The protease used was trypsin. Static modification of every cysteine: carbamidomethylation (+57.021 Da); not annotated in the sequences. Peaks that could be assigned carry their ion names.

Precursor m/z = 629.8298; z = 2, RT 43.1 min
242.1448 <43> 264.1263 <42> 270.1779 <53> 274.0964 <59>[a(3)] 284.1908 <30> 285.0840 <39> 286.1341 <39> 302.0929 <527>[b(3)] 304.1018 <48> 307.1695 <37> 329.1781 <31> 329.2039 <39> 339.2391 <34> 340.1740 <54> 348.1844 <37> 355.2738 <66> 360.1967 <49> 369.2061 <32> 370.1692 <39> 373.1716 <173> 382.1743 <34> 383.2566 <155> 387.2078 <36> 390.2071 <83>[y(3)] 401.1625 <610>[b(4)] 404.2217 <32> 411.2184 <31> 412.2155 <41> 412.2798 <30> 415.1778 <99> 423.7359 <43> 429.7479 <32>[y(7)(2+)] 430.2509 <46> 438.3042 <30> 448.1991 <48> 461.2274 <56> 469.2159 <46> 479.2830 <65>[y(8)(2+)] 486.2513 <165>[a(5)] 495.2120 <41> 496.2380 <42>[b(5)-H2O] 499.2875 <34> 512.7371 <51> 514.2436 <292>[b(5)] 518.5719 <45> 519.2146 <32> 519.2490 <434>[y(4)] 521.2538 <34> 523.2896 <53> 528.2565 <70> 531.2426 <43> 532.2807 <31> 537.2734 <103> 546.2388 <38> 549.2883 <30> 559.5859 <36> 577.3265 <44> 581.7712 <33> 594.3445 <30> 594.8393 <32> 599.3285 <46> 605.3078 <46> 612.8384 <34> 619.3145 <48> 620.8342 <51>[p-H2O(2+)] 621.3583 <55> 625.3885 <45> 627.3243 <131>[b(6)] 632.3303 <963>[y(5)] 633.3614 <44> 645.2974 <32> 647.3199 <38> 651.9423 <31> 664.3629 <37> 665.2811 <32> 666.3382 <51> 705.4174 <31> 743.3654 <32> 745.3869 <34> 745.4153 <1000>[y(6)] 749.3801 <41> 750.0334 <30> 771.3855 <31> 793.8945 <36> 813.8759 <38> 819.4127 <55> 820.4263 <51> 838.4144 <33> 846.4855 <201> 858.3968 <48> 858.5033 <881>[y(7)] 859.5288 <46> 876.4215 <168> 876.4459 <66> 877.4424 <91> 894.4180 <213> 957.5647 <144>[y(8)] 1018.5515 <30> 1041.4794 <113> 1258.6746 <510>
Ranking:
1. DGEVILLENTR: 0.99
PTMs: none
Chemical formula: C53H91N15O20
Theoretical neutral mass: 1257.6565 Da
Explained intensity: 53%
Cleavages seen: 6 of 10
Residues whose order the peaks leave open: D1-E3, N9-R11
Probable co-eluting peptide: VGILGATGMVGQR, 2+, precursor 629.85. Ions: 270.1779 = b(3); 360.1967 = y(3); 647.3199 = y(6); 876.4215 = y(9)